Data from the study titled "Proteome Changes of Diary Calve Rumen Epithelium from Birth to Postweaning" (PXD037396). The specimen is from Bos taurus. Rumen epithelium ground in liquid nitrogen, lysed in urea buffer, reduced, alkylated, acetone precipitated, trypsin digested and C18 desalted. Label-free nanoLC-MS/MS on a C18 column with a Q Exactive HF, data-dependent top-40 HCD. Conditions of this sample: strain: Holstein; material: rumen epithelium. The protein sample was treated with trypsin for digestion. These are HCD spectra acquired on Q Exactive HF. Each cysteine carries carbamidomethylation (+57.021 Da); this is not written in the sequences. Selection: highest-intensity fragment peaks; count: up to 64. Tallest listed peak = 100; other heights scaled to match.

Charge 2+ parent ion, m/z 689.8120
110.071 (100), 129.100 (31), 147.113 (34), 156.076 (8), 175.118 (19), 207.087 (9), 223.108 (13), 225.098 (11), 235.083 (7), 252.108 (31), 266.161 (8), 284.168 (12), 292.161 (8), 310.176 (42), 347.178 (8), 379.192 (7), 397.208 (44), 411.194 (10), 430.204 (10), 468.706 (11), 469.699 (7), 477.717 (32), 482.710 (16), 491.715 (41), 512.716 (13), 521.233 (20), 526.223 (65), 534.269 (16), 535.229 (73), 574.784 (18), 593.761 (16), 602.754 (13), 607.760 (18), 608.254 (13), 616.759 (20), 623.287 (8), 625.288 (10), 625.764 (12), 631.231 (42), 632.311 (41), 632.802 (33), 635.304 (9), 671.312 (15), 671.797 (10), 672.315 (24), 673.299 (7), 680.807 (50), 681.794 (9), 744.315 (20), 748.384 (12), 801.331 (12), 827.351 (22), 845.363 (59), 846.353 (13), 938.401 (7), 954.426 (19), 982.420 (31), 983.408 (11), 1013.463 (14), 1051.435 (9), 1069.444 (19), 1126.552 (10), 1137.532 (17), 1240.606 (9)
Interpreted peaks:
y1	147.11
y2	310.18
y3	397.21
y4	534.27
y5	635.30
y6	748.38
y9++	574.78
y10++	632.31
b5	631.23
b6	744.32
b7	845.36
b8	982.42
b8++	491.72
b9	1069.44
b9++	535.23
b10++	616.76
y3-H2O	379.19
y10-H2O++	623.29
b7-H2O	827.35
b8-H2O++	482.71
b9-H2O	1051.44
b9-H2O++	526.22
b10-H2O++	607.76
b10-NH3++	608.25
a8	954.43
precursor-H2O++	680.81
int(HS-H2O)	207.09
int(HS)	225.10
imm H	110.07
Proposed peptides:
* DDREDITHSYK, probability 99%
Modifications: none
Elemental formula: C57H87N17O23
Calculated monoisotopic mass: 1377.6161 Da
Explained intensity: 64%
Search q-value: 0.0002
Protein match: Protein-glutamine gamma-glutamyltransferase 2 (TGM2, P51176)
Location: 434-444
Order not fixed by the main ion series: R3-D5